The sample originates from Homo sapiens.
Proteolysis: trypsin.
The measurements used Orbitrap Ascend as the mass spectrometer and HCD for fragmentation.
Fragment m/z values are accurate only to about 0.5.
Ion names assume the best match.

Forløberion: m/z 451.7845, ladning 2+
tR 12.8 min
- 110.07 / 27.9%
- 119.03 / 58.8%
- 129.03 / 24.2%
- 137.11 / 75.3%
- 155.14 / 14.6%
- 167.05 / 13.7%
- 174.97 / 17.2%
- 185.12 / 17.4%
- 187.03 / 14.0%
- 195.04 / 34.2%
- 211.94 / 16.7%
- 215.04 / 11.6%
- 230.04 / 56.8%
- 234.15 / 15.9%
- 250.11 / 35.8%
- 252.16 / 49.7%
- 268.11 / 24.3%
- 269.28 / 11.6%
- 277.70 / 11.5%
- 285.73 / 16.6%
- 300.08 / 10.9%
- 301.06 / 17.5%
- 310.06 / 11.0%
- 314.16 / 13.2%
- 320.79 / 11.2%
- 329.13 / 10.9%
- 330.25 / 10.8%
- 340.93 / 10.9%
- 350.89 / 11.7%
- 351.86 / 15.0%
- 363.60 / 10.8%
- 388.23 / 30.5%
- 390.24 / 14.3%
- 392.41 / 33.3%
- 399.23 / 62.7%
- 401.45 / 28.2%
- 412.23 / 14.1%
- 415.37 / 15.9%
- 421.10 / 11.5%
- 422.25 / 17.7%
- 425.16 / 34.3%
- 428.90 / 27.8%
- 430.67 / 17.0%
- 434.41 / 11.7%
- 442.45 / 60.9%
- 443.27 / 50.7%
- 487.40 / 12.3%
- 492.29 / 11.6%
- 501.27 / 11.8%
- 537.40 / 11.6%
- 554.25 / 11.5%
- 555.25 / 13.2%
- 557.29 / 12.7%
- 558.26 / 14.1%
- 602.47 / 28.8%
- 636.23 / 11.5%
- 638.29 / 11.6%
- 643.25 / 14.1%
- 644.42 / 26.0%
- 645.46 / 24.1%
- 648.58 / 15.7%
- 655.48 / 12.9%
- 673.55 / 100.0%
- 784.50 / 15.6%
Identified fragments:
- 155.14: y1 +K(+8)
- 252.16: y2 +P
- 388.23: y3 +K(+8)
- 501.27: y4 +L
- 602.47: y5 +T
- 673.55: y6 +A
- 401.45: y7++ +Q
- 230.04: b2 +TQ
- 301.06: b3 +A
- 137.11: y1-H2O
- 234.15: y2-H2O
- 784.50: y7-NH3
- 442.45: p-H2O++
Top hit: TQATLK(+8)PK(+8) (prob. 0.99)
Mods: a heavy SILAC label on K6 and a heavy SILAC label on K8
Elemental formula: C27[13C]12H71N7[15N]4O12
Monoisotopic mass: 901.5568 Da
Precursor mass error: -2.6 ppm
Intensity explained: 34%
Protein: 28S rRNA (cytosine(4447)-C(5))-methyltransferase (NOP2, P46087)
Protein's organism: Homo sapiens
Precursor neutral mass: 901.554 Da
Residues the ladder does not order: none